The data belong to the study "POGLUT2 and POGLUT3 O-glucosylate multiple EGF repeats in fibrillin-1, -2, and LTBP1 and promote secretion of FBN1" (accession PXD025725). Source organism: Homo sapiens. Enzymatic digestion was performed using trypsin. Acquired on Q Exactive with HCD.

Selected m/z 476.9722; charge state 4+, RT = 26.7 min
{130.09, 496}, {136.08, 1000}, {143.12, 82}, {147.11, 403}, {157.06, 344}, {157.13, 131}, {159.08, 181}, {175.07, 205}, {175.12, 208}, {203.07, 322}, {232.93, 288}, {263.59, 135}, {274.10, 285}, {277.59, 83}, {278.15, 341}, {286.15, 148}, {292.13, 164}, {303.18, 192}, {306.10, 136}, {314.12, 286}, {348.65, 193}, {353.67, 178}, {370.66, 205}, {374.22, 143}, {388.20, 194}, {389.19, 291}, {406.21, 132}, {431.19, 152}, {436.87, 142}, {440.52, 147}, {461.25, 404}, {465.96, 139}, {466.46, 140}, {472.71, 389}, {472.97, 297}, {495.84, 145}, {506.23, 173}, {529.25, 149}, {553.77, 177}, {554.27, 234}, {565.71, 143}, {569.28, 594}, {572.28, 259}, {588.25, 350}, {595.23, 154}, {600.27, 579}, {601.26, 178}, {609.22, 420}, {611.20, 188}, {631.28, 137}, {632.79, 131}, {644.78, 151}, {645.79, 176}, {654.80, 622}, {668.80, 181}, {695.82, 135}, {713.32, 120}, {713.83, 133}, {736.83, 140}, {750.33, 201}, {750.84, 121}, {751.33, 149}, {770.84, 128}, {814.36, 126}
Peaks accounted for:
147.11 y1 +K
278.15 y2 +M
406.21 y3 +Q
569.28 y4 +Y
353.67 y5++ +H
203.07 b2 +SD
274.10 b3 +A
668.80 b12++
750.33 b13++ +Y
814.36 b14++ +Q
130.09 y1-NH3
388.20 y3-H2O
389.19 y3-NH3
750.84 y12-H2O++
751.33 y12-NH3++
175.07 a2
472.71 parent-NH3++++
136.08 immonium Y
472.97 parent-NH3++++ iso1
Assignment: SDALETLGFLNHYQMK, carrying a potassium ion in place of a proton (+37.956 Da) at an undetermined site (confidence 40%)
Observed mass: 1903.860 Da